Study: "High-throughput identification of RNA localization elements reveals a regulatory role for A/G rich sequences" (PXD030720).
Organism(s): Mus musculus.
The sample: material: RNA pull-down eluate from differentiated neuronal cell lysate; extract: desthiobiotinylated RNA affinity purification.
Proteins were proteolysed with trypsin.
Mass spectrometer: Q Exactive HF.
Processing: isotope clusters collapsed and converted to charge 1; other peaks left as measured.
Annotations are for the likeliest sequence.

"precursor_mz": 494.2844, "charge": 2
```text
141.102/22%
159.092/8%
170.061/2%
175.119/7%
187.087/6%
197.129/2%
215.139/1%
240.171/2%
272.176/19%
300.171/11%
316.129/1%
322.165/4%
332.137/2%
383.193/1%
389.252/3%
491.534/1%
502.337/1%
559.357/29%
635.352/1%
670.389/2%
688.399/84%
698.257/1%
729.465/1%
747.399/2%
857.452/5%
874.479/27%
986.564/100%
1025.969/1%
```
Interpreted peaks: y1 (175.119); y3 (389.252); y4 (502.337); y5 (559.357); y6 (688.399); y7 (874.479); b2 (300.171); y6-H2O (670.389); y7-NH3 (857.452); a2 (272.176); internal-LT-H2O (197.129); internal-LT (215.139); internal-WE (316.129); imm(W) (159.092)
Likeliest peptide: IWEGLTLR
Certainty: almost certain
PTMs: none | Monoisotopic mass: 986.5549 Da | Error: -0.7 ppm | Bond coverage: 6 of 7 | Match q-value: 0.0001 | From protein: Mesoderm-specific transcript protein (Mest, Q07646) | Location: 88-95 | Species: Mus musculus | Neutral mass: 986.554 Da | Stretches of unproven order: T6-L7